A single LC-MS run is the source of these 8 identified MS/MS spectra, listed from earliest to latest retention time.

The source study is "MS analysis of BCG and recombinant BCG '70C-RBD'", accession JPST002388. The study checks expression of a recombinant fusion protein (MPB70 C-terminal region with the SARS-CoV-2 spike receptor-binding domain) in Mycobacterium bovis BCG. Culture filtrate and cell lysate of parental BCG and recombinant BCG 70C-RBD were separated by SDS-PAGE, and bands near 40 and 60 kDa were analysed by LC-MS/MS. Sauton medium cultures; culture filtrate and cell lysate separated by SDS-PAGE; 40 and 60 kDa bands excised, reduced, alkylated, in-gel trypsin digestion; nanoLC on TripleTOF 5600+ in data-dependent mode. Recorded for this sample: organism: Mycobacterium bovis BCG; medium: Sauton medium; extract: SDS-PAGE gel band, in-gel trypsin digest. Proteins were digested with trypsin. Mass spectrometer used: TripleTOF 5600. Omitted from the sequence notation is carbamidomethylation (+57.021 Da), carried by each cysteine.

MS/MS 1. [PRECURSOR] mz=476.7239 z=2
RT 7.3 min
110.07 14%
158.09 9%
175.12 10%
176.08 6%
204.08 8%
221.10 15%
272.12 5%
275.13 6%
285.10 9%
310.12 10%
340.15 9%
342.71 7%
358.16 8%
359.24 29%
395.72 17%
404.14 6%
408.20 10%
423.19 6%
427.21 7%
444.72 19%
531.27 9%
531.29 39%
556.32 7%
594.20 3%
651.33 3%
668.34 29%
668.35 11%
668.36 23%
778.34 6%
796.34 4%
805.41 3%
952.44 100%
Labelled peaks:
y1 +R	175.12
y3 +LA	359.24
y5 +GD	531.29
y6 +H	668.35
y7 +H	805.41
b2 +M[Oxidation]H	285.10
b5 +HGD	594.20
b7 +LA	778.34
y1-17	158.09
y6-17	651.33
b2-64	221.10
b3-64	358.16
b3-18	404.14
p-64^2	444.72
p	952.44
internal HGD	310.12
imm H	110.07
Call: M[Oxidation]HHGDLAR
Probability: 99%
Close rivals: none
Calculated mass: 951.4345 Da | Error: -1.3 ppm | Backbone bonds with an ion: 5 of 7

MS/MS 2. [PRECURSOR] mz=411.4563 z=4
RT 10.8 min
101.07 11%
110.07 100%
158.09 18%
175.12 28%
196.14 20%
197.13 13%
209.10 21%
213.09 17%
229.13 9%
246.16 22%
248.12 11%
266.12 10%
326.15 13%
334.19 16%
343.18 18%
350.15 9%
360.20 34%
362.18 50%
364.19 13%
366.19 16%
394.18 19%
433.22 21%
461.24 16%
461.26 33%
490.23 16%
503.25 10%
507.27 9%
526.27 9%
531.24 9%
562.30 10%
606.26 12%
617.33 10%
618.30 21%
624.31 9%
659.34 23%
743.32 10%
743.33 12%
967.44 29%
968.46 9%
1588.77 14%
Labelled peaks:
y1 +R	175.12
y2 +A	246.16
y3 +N	360.20
y5 +TT	562.30
y6 +P	659.34
b5	507.27
b14^3	490.23
y1-17	158.09
y2-17	229.13
y3-17	343.18
b3-17	362.18
b4-17	433.22
b6-17	618.30
b9-17	967.44
a1	101.07
internal HA	209.10
internal PD	213.09
internal HPD	350.15
internal HAGQ	394.18
imm H	110.07
Call: QIHAGQHPDPTTNAR
Probability: 90%
Close rivals: none
Calculated mass: 1641.7972 Da | Error: -0.7 ppm | Backbone bonds with an ion: 6 of 14

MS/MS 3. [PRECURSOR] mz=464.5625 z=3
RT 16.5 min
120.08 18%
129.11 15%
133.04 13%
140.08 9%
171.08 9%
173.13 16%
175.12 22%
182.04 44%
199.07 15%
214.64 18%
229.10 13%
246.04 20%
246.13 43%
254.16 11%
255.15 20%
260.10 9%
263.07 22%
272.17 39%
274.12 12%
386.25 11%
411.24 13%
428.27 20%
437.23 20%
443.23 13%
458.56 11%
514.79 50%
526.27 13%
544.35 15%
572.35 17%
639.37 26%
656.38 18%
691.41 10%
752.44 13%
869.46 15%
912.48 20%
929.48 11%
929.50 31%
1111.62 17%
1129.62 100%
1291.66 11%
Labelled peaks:
y1 +R	175.12
y2 +P	272.17
y3 +R	428.27
y3^2	214.64
y5 +LD	656.38
y7 +CI	929.50
y8^2 +V	514.79
y9 +T	1129.62
b2 +DM[Oxidation]	263.07
y2-17	255.15
y3-17	411.24
y4-17	526.27
y5-17	639.37
y6-17	752.44
y7-17	912.48
y9-18	1111.62
b2-64	199.07
p-64^3	443.23
p-18^3	458.56
Call: DM[Oxidation]TVCILDRPR
Probability: 99%
Close rivals: none
Calculated mass: 1390.6697 Da | Error: -2.9 ppm | Backbone bonds with an ion: 7 of 10

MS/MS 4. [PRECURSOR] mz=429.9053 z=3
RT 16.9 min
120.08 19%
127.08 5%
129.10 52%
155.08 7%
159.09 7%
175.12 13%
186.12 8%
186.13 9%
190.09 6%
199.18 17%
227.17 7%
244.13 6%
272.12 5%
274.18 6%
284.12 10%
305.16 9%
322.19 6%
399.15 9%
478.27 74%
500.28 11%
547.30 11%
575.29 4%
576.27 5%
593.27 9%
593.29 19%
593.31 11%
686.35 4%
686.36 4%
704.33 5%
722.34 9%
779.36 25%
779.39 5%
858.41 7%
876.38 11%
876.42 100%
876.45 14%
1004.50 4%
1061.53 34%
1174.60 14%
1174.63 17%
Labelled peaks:
y1 +R	175.12
y2 +F	322.19
y4 +GV	478.27
y5 +D	593.31
y6 +E	722.34
y7 +G	779.36
y8 +P	876.42
y9 +K	1004.50
y10 +G	1061.53
y11 +L	1174.63
b2 +LL	227.17
y2-17	305.16
y5-18	575.29
y5-17	576.27
y6-18	704.33
y8-18	858.41
a2	199.18
internal PGED	399.15
imm F	120.08
Call: LLGKPGEDGVFR
Probability: 99%
Close rivals: none
Calculated mass: 1286.6983 Da | Error: -3.3 ppm | Backbone bonds with an ion: 10 of 11

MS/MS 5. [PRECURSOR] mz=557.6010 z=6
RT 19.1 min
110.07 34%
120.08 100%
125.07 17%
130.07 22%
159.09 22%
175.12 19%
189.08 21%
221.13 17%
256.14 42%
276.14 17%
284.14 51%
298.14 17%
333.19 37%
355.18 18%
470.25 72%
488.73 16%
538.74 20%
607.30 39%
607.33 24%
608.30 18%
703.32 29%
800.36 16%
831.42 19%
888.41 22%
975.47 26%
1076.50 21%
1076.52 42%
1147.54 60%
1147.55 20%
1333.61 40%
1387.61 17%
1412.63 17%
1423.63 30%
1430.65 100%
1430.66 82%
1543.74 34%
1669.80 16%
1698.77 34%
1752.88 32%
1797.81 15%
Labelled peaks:
y1 +R	175.12
y3 +SA	333.19
y4 +H	470.25
y5 +H	607.30
y8 +SGH	888.41
y9 +S	975.47
y10 +T	1076.50
y11 +A	1147.54
y12 +W	1333.61
y13 +P	1430.66
y14 +L	1543.74
b14	1423.63
b16 +FQ	1698.77
b17 +V	1797.81
y16-18	1752.88
b3-18	298.14
b14-18^2	703.32
internal ST	189.08
internal PW-28	256.14
internal PW	284.14
internal PWA	355.18
imm H	110.07
imm F	120.08
imm W	159.09
Call: VSESDTVAHPDPSTFQVLPWATSSGHHHSAR
Probability: 90%
Close rivals: none
Calculated mass: 3339.5657 Da | Error: -1.0 ppm | Backbone bonds with an ion: 13 of 30

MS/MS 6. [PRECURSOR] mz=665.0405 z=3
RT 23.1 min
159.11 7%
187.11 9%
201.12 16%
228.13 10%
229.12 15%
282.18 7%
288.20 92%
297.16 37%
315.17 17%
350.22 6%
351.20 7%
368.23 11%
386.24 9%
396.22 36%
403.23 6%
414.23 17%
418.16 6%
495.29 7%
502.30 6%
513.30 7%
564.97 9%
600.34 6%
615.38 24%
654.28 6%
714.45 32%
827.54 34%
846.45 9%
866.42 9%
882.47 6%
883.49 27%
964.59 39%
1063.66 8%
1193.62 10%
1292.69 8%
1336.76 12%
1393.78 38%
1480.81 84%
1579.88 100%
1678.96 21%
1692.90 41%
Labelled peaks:
y2 +LR	288.20
y3 +D	403.23
y4 +V	502.30
y5 +L	615.38
y6 +V	714.45
y7 +L	827.54
y8 +H	964.59
y9 +V	1063.66
y12 +GTD	1336.76
y13 +G	1393.78
y14 +S	1480.81
y15 +V	1579.88
y16 +V	1678.96
y17^2 +S	883.49
b3 +AGV	228.13
b4 +S	315.17
b5 +V	414.23
b6 +V	513.30
b7 +S	600.34
b4-18	297.16
b5-18	396.22
b6-18	495.29
a5	386.24
internal VS-28	159.11
internal VS	187.11
internal DL-28	201.12
internal DL	229.12
internal VHL	350.22
Call: AGVSVVSGGTDVHLVLVDLR
Probability: 99%
Close rivals: none
Calculated mass: 1992.1004 Da | Error: -0.4 ppm | Backbone bonds with an ion: 14 of 19

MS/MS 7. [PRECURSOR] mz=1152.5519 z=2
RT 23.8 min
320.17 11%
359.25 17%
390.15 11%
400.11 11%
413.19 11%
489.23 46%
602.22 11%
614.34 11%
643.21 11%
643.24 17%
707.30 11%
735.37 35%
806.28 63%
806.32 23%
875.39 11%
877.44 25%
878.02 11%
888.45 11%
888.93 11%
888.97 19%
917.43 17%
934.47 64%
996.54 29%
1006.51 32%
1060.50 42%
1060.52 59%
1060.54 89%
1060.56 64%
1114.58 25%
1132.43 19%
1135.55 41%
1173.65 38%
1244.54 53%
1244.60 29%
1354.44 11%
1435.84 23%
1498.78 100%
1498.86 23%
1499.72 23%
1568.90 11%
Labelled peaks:
y3 +ALR	359.25
y10	1060.54
y11 +I	1173.65
y14 +PDL	1498.78
b5	643.24
b6 +Y	806.28
b10	1244.54
y10-64	996.54
internal YPDL	489.23
Call: WDDPEYPDLIPVM[Oxidation]GTAEALR
Probability: 90%
Close rivals: none
Calculated mass: 2303.0780 Da | Error: +4.9 ppm | Backbone bonds with an ion: 5 of 19

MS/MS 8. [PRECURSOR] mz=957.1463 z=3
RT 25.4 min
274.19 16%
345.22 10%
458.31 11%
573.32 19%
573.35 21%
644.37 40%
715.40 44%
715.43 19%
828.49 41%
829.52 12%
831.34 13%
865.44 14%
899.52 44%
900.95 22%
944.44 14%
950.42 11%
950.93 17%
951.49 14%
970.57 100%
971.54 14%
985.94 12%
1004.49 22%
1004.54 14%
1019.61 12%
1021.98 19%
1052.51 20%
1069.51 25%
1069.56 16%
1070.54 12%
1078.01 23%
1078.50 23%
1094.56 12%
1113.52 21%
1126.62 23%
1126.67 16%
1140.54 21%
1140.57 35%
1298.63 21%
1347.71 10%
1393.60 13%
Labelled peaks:
y4	458.31
y5 +D	573.35
y6 +A	644.37
y7 +A	715.40
y8 +I	828.49
y9 +A	899.52
y10 +A	970.57
y12 +GV	1126.67
y18^2	865.44
y19^2 +A	900.95
b10	1069.51
b11 +A	1140.54
b10-17	1052.51
Call: ADPTETNNLLAGDDSTQGVAAIAADLAVR
Probability: 90%
Close rivals: none
Calculated mass: 2868.4101 Da | Error: +2.4 ppm | Backbone bonds with an ion: 10 of 28